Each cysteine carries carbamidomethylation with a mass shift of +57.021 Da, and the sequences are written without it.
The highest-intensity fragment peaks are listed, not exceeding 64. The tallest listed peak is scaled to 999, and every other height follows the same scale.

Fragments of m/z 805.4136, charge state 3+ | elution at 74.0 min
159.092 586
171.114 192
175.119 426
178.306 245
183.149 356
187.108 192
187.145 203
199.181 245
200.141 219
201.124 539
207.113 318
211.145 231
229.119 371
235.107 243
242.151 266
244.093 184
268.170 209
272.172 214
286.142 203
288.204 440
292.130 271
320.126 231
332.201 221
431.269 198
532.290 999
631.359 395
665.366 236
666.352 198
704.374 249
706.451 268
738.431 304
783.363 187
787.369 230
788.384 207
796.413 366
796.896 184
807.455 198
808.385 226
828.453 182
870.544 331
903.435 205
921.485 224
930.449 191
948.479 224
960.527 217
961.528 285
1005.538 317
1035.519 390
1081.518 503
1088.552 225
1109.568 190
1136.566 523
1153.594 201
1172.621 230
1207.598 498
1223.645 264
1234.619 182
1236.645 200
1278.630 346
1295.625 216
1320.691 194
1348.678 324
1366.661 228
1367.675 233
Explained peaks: y2-H2O at 200.14, y2-NH3 at 201.12, a2 at 207.11, b2 at 235.11, b3 at 292.13, y4 at 431.27, y6 at 665.37, b9-H2O at 828.45, y10 at 1081.52, b13 at 1234.62, y12 at 1295.63, y13 at 1366.66, y13 M+1 at 1367.68
Potential peptides:
  SFGVAATLVTTADVSDDVAYNVAK	85%
Modifications: none
Calculated mass: 2413.2013 Da
Error: +7.3 ppm
Intensity explained: 20%
Bond coverage: 8 of 23
Order taken from the database: S1-F2, V4-T11, S15-V18, A19-Y20, N21-K24

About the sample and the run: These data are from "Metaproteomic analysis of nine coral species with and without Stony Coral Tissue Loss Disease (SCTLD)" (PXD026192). Recorded for this sample: organism: Diploria labyrinthiformis; material: coral nubbin (tissue with skeleton). Proteins were proteolysed with trypsin. Instrument used: Orbitrap Fusion Lumos.